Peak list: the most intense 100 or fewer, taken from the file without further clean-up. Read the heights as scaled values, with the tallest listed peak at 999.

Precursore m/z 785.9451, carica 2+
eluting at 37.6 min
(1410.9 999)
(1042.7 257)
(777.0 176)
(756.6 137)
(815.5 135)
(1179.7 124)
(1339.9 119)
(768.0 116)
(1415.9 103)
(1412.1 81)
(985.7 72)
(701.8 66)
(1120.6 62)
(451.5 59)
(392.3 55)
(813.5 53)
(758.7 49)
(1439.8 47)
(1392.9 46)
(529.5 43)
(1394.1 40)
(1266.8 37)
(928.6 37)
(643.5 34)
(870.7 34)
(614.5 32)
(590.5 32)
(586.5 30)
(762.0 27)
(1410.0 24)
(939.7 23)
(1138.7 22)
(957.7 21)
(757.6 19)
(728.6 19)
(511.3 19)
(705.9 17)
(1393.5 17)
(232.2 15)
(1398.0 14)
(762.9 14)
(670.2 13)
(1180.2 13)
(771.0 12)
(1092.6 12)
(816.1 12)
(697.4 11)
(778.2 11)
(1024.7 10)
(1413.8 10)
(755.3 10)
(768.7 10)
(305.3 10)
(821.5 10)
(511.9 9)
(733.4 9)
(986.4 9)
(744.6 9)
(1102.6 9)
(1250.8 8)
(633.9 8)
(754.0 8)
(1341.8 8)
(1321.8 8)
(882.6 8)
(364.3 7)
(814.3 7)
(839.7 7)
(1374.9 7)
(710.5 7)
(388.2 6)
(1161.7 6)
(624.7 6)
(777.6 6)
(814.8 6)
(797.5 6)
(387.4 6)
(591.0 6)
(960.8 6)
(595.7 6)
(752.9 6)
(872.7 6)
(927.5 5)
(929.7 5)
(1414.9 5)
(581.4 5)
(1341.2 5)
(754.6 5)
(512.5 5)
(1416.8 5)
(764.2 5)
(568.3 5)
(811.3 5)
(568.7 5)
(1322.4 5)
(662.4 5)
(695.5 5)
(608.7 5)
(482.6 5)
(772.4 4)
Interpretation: (+304.21)-SHGGLGGSYK(+304.21)
Confidence: confident
Elemental formula: C57[13C]14H113N15[15N]4O20; Calculated monoisotopic mass: 1569.8760 Da; Precursor mass error: -0.2 ppm; Backbone bonds with an ion: 9 of 9; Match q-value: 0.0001; Protein match: Beta-crystallin B3 (Crybb3, Q9JJU9); Organism: Mus musculus; Residues the ladder does not order: none
Peaks accounted for: 1042.7 y8 | 777.0 parent-H2O++ | 756.6 b5 | 815.5 y5 | 1179.7 y9 | 985.7 y7 | 701.8 y3 | 1120.6 b9 | 451.5 y1 | 392.3 b1 | 813.5 b6 | 758.7 y4 | 529.5 b2 | 928.6 y6 | 643.5 b4 | 870.7 b7 | 614.5 y2 | 590.5 y9++ | 586.5 b3 | 939.7 b8-H2O | 957.7 b8 | 757.6 b5 iso1 | 929.7 y6 iso1

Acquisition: The sample derives from Mus musculus. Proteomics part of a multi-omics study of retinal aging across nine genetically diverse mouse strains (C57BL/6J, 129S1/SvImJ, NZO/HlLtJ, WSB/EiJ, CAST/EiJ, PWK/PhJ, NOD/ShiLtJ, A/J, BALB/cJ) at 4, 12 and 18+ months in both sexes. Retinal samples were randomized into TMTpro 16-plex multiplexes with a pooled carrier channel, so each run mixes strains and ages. The sample was digested using trypsin. Instrument = Orbitrap Eclipse; fragmentation = CID. Fragments were measured at unit resolution, so match them within 0.5 m/z.